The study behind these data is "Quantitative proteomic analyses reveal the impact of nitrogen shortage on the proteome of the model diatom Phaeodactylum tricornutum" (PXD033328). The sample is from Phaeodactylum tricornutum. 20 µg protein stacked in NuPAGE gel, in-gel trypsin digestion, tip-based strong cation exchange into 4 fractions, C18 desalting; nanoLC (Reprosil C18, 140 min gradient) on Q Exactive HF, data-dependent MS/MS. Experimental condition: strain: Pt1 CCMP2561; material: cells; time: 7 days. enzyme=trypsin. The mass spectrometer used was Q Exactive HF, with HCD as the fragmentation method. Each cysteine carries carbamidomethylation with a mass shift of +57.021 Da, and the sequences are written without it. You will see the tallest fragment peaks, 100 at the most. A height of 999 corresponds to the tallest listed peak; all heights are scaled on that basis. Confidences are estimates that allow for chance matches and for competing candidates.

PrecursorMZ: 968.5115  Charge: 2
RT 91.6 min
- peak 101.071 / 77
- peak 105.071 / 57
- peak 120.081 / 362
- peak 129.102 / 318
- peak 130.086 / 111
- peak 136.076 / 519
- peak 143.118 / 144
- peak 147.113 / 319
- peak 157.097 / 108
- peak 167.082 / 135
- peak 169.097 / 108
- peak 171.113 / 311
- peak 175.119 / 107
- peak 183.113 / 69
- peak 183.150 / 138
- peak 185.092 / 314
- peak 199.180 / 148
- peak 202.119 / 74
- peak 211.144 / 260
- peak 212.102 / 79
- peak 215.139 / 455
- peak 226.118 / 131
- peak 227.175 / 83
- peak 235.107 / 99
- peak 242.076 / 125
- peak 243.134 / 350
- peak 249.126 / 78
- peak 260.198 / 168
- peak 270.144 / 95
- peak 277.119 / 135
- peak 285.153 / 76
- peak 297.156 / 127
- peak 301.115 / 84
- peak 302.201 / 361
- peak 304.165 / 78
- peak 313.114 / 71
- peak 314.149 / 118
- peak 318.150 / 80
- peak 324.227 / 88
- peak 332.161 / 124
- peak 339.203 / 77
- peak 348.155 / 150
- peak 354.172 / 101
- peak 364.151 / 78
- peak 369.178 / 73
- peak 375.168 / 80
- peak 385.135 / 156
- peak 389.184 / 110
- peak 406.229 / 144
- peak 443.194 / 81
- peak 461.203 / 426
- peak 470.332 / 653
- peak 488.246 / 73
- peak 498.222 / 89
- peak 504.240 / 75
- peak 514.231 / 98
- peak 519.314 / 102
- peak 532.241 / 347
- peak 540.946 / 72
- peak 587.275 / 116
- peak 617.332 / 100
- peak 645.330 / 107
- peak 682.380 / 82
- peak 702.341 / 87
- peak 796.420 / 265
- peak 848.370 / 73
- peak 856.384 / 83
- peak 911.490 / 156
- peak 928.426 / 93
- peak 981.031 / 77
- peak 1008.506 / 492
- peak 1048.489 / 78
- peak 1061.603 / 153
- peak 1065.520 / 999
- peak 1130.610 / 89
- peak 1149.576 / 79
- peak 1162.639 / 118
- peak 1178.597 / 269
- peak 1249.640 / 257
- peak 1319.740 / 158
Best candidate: LLPSFEALGPDGGYLSTAK
Estimated probability: 99%
Error: +4.9 ppm
Share of listed intensity explained: 44%
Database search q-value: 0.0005
Residues the ladder does not order: S4-E6, P10-D11, S16-A18
Peak annotations: immonium F 120.081 | y(1)-H2O 129.102 | y(1)-NH3 130.086 | immonium Y 136.076 | y(1) 147.113 | a(2) 199.180 | b(2) 227.175 | int. PSF-H2O 314.149 | b(3) 324.227 | int. PSF 332.161 | int. ALGP 339.203 | int. FEA 348.155 | int. SFE 364.151 | y(4) 406.229 | int. PSFE 461.203 | y(5) 519.314 | int. PSFEA 532.241 | y(6) 682.380 | y(8) 796.420 | y(10) 1008.506 | y(11)-NH3 1048.489 | y(11) 1065.520 | y(12) 1178.597 | y(13) 1249.640